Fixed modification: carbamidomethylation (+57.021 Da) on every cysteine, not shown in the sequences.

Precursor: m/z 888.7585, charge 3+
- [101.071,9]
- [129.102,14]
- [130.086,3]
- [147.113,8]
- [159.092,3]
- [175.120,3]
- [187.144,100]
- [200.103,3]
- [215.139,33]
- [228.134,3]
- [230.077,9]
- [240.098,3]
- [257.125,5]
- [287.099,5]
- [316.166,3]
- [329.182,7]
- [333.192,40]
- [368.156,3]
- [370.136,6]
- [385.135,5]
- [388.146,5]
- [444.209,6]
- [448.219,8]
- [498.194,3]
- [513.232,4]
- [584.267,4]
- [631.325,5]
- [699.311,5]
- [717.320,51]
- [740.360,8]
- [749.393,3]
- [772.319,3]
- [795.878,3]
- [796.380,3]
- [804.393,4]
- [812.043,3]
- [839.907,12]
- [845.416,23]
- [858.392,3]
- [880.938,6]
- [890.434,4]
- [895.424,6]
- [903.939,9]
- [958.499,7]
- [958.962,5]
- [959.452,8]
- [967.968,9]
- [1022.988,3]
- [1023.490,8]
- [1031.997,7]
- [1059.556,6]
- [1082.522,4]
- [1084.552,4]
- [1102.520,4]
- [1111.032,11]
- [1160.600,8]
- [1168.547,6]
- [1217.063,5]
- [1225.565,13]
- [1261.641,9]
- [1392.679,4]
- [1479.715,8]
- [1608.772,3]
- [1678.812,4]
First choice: TINN[Deamidated]GTQQQAQSMTTTIKPGDDWK
Reliability: very high, 99%
Precursor error: +1.5 ppm; Explained intensity: 91%; Cleavages seen: 20 of 23; Protein: Probable ATP-dependent RNA helicase DDX6 (DDX6, P26196); Position in protein: 50-73; Organism: Homo sapiens; Residues the ladder does not order: T1-I2, P19-D21
Assigned peaks:
* 101.07 = Imm-Q
* 129.10 = y1-H2O
* 130.09 = y1-NH3
* 147.11 = y1
* 159.09 = Imm-W
* 187.14 = a2
* 200.10 = int(QA)
* 215.14 = b2
* 228.13 = int(IN)
* 230.08 = int(NN[Deamidated])
* 257.13 = int(QQ)
* 287.10 = int(NN[Deamidated]G)
* 316.17 = y2-NH3
* 329.18 = b3
* 333.19 = y2
* 385.14 = int(PGDD)
* 388.15 = int(NN[Deamidated]GT)
* 444.21 = b4
* 448.22 = y3
* 584.27 = b6-H2O
* 631.33 = y11^2+
* 699.31 = y6-H2O
* 717.32 = y6
* 740.36 = y13^2+
* 795.88 = y14-NH3^2+
* 796.38 = y14-NH3^2+ isotope
* 804.39 = y14^2+
* 839.91 = y15^2+
* 845.42 = y7
* 858.39 = b8
* 895.42 = y16-NH3^2+
* 903.94 = y16^2+
* 958.50 = y8
* 958.96 = y17-H2O^2+
* 959.45 = y17-NH3^2+
* 967.97 = y17^2+
* 1023.49 = y18-NH3^2+
* 1032.00 = y18^2+
* 1059.56 = y9
* 1082.52 = y19^2+
* 1102.52 = y20-NH3^2+
* 1111.03 = y20^2+
* 1160.60 = y10
* 1168.55 = y21^2+
* 1217.06 = y22-NH3^2+
* 1225.57 = y22^2+
* 1261.64 = y11
* 1392.68 = y12
* 1479.72 = y13
* 1678.81 = y15

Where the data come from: Sample: Homo sapiens. Experimental condition: material: bladder tissue; method: LC-MS/MS, Q Exactive HF. MS2 fragmentation method: HCD.